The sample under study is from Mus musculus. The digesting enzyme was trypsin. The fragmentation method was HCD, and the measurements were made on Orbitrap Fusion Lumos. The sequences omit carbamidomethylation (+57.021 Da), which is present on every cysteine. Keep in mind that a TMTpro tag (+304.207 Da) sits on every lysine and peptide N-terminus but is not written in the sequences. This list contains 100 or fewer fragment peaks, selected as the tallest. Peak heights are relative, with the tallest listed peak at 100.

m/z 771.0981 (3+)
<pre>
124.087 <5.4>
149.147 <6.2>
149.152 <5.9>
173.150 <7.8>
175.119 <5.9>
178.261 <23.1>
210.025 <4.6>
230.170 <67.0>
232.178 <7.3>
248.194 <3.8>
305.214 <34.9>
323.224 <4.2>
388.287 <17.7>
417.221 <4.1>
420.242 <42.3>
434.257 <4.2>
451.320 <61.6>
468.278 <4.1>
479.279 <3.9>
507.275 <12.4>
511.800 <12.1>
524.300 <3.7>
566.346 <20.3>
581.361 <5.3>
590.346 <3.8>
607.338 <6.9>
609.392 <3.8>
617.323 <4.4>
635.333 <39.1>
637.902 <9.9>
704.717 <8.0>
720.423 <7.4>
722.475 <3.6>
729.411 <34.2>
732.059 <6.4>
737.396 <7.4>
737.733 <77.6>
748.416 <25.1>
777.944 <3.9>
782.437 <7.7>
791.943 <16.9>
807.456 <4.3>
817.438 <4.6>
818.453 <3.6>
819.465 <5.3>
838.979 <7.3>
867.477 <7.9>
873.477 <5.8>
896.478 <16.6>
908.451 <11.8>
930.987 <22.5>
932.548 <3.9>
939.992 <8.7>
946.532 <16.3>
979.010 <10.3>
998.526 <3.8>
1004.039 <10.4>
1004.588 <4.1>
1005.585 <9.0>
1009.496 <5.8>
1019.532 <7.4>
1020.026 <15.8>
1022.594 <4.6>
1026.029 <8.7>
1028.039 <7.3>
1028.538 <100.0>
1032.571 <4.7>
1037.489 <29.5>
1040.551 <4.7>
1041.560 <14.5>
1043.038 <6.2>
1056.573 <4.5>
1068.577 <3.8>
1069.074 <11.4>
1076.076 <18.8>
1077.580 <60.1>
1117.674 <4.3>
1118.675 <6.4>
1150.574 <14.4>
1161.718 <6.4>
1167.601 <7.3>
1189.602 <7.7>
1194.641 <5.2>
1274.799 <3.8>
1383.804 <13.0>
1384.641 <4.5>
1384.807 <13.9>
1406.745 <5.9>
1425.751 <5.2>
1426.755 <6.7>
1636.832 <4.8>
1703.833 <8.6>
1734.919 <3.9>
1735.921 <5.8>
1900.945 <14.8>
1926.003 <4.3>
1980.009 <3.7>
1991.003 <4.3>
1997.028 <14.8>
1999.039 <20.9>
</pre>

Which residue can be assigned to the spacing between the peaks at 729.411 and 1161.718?
Here the gap is 432.307, a match for lysine (K) with a TMTpro tag with its residue mass of 432.302.

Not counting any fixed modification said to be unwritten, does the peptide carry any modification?
No, none.

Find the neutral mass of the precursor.
(m/z − 1.00728) × 3 = 2310.272 Da.

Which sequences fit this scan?
- DSQICELKYDK, probability 99%

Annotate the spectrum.
305.21 = whole tag, 420.24 = b1, 451.32 = y1, 479.28 = a2, 507.28 = b2, 566.35 = y2, 581.36 = y4++, 607.34 = a3, 617.32 = b3-H2O, 635.33 = b3, 637.90 = y5++, 720.42 = a4, 729.41 = y3, 748.42 = b4, 782.44 = y7++, 791.94 = b8++, 838.98 = y8++, 873.48 = b9++, 908.45 = b5, 930.99 = b10++, 946.53 = y10++, 1009.50 = a6, 1037.49 = b6, 1150.57 = b7, 1161.72 = y4, 1274.80 = y5
Probably mixed in: EGVVEITGK [z=2] - 590.35 = b3, 609.39 = y3, 722.48 = y4, 818.45 = b5